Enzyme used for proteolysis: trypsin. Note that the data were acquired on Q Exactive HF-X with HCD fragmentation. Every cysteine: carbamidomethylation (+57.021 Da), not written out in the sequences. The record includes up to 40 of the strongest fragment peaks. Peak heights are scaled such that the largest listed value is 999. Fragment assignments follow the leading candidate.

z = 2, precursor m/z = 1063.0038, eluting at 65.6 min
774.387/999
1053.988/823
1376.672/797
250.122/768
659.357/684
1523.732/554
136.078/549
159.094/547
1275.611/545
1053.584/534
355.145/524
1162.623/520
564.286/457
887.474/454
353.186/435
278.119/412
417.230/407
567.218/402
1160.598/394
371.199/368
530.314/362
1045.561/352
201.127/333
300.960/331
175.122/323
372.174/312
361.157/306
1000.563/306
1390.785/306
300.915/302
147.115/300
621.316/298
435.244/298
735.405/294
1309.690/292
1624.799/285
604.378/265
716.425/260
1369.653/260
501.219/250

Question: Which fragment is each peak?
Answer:
| m/z | ion |
|---|---|
| 774.387 | y6+ |
| 1376.672 | y11+ |
| 659.357 | y5+ |
| 1523.732 | y12+ |
| 159.094 | imm(W) |
| 1275.611 | y10+ |
| 355.145 | b3-NH3+ |
| 887.474 | y7+ |
| 417.230 | y3+ |
| 1160.598 | y9+ |
| 530.314 | y4+ |
| 175.122 | y1+ |
| 372.174 | b3+ |
| 1000.563 | y8+ |
| 1624.799 | y13+ |
| 501.219 | b4+ |

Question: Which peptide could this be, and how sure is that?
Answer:
- QGWETFTDCLIDELNQR [0.99]

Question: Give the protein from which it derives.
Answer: Uracil-DNA glycosylase (ung, A0A2X0RVD1, Brochothrix thermosphacta), residues 141 to 157.